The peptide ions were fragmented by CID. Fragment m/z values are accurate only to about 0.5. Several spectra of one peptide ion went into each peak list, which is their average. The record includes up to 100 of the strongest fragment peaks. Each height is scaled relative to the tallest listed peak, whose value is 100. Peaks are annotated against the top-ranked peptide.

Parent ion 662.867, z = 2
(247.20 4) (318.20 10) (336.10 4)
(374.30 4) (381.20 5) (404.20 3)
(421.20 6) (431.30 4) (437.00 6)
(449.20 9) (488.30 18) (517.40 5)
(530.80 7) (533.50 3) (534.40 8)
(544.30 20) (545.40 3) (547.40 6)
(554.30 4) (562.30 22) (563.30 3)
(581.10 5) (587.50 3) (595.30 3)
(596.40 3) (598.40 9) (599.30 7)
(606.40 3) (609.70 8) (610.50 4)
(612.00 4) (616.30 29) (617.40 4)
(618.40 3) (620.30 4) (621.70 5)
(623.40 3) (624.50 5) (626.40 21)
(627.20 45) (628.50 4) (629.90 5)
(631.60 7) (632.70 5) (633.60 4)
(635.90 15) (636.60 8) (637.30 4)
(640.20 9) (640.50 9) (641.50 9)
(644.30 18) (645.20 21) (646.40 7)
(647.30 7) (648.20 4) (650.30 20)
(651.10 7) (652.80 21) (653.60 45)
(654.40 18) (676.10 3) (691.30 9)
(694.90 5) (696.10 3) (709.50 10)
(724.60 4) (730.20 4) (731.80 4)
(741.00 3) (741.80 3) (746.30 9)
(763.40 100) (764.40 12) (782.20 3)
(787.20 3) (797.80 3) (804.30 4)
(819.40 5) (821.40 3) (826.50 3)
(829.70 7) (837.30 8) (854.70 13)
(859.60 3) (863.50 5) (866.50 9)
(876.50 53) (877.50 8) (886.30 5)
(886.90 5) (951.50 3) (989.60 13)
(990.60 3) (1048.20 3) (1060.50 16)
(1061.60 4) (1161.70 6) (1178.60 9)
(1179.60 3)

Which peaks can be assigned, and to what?
318.20 (b(3)-H2O), 336.10 (b(3)), 374.30 (y(3)), 421.20 (a(4)), 431.30 (b(4)-H2O), 449.20 (b(4)), 488.30 (y(4)), 544.30 (b(5)-H2O), 545.40 (b(5)-H2O M+1), 562.30 (b(5)), 563.30 (b(5) M+1), 616.30 (y(5)), 617.40 (y(5) M+1), 653.60 (parent-H2O(2+)), 691.30 (b(6)-H2O), 709.50 (b(6)), 746.30 (y(6)-NH3), 763.40 (y(6)), 764.40 (y(6) M+1), 819.40 (b(7)-H2O), 837.30 (b(7)), 876.50 (y(7)), 877.50 (y(7) M+1), 951.50 (b(8)), 989.60 (y(8)), 990.60 (y(8) M+1), 1060.50 (y(9)), 1061.60 (y(9) M+1), 1161.70 (y(10)), 1178.60 (b(10)), 1179.60 (b(10) M+1)

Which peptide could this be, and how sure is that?
YTALLFQNNLK
P(correct): 99%
Other contenders: nothing close